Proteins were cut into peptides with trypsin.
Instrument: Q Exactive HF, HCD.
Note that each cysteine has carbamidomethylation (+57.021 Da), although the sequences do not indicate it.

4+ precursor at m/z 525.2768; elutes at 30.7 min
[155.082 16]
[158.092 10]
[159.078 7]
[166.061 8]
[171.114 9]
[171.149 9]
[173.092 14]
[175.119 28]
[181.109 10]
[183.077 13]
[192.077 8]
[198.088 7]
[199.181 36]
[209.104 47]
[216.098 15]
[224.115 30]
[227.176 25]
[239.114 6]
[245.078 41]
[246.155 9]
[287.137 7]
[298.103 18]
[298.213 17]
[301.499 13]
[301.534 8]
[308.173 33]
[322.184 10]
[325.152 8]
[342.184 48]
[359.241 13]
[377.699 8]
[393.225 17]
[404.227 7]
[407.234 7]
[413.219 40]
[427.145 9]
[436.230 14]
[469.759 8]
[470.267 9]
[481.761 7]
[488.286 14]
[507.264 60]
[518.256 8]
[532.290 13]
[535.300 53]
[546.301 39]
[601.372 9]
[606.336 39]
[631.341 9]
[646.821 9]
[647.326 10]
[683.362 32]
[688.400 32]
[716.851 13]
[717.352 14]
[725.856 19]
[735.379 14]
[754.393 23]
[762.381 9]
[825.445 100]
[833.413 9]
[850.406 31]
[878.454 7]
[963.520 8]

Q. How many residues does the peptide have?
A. 20 residues in total.

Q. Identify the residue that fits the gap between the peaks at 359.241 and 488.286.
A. That is a gap of 129.045, so it matches glutamate (E) (residue mass 129.043).

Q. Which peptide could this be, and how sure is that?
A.
1. AHVVAGIGTNDTHHSIELAR (prob. 99%)

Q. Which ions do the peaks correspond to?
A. 175.119 = y1 | 246.155 = y2 | 359.241 = y3 | 488.286 = y4 | 601.372 = y5 | 688.400 = y6 | 825.445 = y7 | 481.761 = y8(2+) | 532.290 = y9(2+) | 646.821 = y11(2+) | 725.856 = y13(2+) | 209.104 = b2 | 308.173 = b3 | 407.234 = b4 | 535.300 = b6 | 518.256 = b11(2+) | 158.092 = y1-NH3 | 470.267 = y4-H2O | 404.227 = y7-H2O(2+) | 716.851 = y13-H2O(2+) | 717.352 = y13-NH3(2+) | 181.109 = a2 | 647.326 = y11(2+) isotope

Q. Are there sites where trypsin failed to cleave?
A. No site was missed.

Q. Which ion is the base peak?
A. The ion at m/z 825.445 is y7, corresponding to the last 7 residues (HSIELAR), charge 1+.

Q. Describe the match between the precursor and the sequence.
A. With a calculated m/z of 525.2752, the error comes to +3.1 ppm.